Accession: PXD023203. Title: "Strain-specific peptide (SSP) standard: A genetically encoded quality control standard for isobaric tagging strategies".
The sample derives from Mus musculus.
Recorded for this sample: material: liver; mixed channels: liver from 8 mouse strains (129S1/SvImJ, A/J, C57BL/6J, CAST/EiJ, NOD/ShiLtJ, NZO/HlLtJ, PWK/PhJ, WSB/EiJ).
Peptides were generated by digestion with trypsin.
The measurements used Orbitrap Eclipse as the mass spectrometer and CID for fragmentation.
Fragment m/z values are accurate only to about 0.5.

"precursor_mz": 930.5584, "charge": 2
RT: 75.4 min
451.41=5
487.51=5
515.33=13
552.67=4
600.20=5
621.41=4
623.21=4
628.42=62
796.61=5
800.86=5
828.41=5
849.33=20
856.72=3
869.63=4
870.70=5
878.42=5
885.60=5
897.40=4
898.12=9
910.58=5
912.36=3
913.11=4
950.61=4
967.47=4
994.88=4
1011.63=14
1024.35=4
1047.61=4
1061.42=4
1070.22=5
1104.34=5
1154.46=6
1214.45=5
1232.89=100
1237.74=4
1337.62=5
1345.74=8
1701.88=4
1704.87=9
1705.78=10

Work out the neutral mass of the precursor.
By the relation M = (m/z − 1.00728) × 2, M is 1859.102 Da.

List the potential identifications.
[+304.2071]-PLLPGQTPETAK[+304.2071]
Confidence: very high, 99%

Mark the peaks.
mz,ion
451.41,y1
849.33,y5
950.61,y6
1232.89,y9
1345.74,y10
515.33,b2
628.42,b3
910.58,b6
1011.63,b7
1237.74,b9

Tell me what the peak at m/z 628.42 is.
It is b3 at m/z 628.42: the first 3 residues (PLL), charge 1+.

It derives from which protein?
Protein NDRG2 (Ndrg2, Q9QYG0), residues 14 to 25 (shared; other genes: 1).

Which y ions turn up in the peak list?
y1, y5, y6, y9 and y10.

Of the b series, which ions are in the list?
b2, b3, b6, b7 and b9.